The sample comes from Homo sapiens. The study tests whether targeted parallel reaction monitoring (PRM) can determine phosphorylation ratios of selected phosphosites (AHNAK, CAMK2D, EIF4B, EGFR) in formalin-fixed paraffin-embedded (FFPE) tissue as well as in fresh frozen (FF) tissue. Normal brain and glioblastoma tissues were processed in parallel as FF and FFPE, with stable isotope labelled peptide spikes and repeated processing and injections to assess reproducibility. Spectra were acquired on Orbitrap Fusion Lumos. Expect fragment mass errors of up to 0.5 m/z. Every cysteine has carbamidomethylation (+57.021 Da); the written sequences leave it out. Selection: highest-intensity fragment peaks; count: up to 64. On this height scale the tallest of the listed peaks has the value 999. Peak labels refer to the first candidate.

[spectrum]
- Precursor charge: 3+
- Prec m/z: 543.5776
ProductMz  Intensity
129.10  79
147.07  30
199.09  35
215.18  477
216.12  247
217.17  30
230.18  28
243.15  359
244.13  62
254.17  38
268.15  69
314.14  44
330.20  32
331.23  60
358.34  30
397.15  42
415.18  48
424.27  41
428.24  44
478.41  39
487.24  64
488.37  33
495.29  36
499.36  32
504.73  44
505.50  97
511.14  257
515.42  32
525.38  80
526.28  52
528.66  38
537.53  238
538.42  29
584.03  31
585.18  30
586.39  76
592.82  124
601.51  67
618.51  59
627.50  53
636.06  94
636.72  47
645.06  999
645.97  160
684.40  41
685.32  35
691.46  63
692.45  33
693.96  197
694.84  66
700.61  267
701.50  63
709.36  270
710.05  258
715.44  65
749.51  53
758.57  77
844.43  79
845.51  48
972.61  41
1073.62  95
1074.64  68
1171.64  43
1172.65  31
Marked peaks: 147.07 y1 +K, 314.14 y2 +S(ph), 684.40 y5 +VRD, 1171.64 y9, 693.96 y11^2 +SQ, 758.57 y12^2 +E, 243.15 b2 +IE, 330.20 b3 +S, 129.10 y1-H2O, 331.23 y3-H3PO4, 487.24 y4-H3PO4, 715.44 y6-H3PO4, 358.34 y6-H3PO4^2, 844.43 y7-H3PO4, 972.61 y8-H3PO4, 1073.62 y9-H3PO4, 645.06 y11-H3PO4^2, 709.36 y12-H3PO4^2, 215.18 a2, 511.14 parent-H3PO4^3, 845.51 y7-H3PO4 isotope, 1074.64 y9-H3PO4 isotope, 1172.65 y9 isotope
Putative IDs:
#1 IESQTQEEVRDS(ph)K (almost certain, 99%)
Mods: phosphorylation on S12 | Chemical formula: C62H106N19O30P | Explained intensity: 54% | Cleavages seen: 7 of 12 | Protein match: Secretogranin-2 (SCG2, P13521) | Residues: 257-269 | Species: Homo sapiens